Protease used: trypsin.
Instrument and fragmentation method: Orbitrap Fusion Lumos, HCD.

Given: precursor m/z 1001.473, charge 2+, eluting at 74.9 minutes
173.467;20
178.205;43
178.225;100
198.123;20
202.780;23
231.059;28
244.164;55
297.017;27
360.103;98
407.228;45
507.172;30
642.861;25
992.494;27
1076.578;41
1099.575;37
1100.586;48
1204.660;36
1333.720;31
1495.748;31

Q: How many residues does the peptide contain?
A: It contains 14 residues.

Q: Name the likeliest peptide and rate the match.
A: DDEFYQQWQLK[+114.0429]YPK
Conf.: 0.99

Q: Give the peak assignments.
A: 231.059 b2, 244.164 y2, 360.103 b3, 407.228 y3, 507.172 b4, 1076.578 y7, 1204.660 y8, 1495.748 y10

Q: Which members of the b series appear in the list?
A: b2, b3 and b4.

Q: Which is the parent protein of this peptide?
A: Alpha-ketoglutarate-dependent dioxygenase FTO (FTO, Q9C0B1), residues 35 to 48.

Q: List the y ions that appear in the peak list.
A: y2, y3, y7, y8 and y10.